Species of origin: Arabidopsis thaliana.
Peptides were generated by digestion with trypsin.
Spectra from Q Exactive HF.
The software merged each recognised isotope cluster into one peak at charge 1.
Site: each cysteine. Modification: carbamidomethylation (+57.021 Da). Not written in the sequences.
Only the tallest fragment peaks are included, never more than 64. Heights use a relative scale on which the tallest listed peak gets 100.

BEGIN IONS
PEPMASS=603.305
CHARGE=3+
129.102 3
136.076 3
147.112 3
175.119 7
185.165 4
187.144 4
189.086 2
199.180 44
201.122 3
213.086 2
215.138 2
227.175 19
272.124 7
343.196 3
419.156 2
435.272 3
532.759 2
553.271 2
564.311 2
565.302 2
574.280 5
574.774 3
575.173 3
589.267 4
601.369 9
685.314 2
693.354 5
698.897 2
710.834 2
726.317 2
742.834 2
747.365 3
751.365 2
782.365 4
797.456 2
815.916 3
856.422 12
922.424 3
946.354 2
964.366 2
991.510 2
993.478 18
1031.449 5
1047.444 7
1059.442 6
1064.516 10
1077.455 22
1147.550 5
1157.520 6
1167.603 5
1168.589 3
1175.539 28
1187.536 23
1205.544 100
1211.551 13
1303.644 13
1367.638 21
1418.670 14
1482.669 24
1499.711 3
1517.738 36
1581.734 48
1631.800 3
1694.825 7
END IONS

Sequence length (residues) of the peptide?
Number of residues: 15.

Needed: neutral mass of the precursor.
Take the m/z, subtract 1.00728, multiply what remains by 3, and you get 1806.893 Da.

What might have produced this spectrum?
IIVDGVM(+15.99)AHYEELFR
Est. probability: 99%

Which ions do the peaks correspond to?
175.119  y1
435.272  y3
564.311  y4
693.354  y5
856.422  y6
993.478  y7
1064.516  y8
532.759  y8^2
1211.551  y9
1367.638  y11
1482.669  y12
1581.734  y13
1694.825  y14
227.175  b2
1147.550  y9-CH4SO
1303.644  y11-CH4SO
1418.670  y12-CH4SO
1517.738  y13-CH4SO
782.365  y13-H2O^2
199.180  a2
272.124  internal-VDG
419.156  internal-DGVM(+15.99)
136.076  immonium Y